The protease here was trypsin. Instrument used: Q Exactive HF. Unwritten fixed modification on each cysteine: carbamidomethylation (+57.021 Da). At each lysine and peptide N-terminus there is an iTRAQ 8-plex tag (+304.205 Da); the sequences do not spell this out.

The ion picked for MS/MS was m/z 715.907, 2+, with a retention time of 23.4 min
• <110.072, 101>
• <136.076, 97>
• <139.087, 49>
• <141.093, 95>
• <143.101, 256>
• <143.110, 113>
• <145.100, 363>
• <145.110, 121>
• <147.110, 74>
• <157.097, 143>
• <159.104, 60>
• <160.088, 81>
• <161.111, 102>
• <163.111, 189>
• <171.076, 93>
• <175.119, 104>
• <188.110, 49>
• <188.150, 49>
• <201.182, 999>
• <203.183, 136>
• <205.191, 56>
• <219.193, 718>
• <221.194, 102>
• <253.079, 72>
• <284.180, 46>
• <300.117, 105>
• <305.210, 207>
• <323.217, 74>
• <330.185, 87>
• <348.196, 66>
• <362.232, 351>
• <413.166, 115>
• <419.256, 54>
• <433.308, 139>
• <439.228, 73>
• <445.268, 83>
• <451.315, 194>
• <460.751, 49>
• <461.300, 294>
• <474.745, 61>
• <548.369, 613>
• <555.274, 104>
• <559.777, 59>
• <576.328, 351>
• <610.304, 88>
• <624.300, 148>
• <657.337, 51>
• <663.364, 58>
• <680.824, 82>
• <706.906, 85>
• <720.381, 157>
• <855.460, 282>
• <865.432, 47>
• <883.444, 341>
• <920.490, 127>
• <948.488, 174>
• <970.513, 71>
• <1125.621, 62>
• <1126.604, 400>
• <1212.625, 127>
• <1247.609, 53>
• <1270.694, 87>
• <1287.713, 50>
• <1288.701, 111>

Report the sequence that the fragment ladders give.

Precursor at m/z 715.907 and 2+, hence neutral mass 1429.799 Da.

y ladder, read from the C-terminal end, beginning with water plus a proton (19.018):
y1 451.315: +432.297 = K(+304.21)
y2 548.369: +97.054 = P
y? 970.513: +422.144 = a gap (residues unknown)
From the last y ion to the whole peptide (MH+): 460.29 = a gap that fits R, or G + V, after taking off the terminal +304.21 (order open)

b series, N-terminal residue first, counted from a proton (1.007):
b1 362.232: +361.225 = G with the terminal +304.21
b2 461.300: +99.068 = V
b3 576.328: +115.028 = D
b4 663.364: +87.036 = S
b5 720.381: +57.017 = G
b6 883.444: +163.063 = Y
Final b -> MH+ less water: 529.35 = a gap that fits K(+304.21) + P (order open)

Sequence matched: GVDSGYPK (theoretical mass 1429.803 Da).

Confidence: 0.99
Fragment ions:
ion	m/z
immonium Y	136.08
whole tag	305.21
b1	362.23
a2	433.31
y1	451.32
b2	461.30
y2	548.37
b3	576.33
b4	663.36
precursor-H2O^2	706.91
b5	720.38
b6-H2O	865.43
b6	883.44
y6	970.51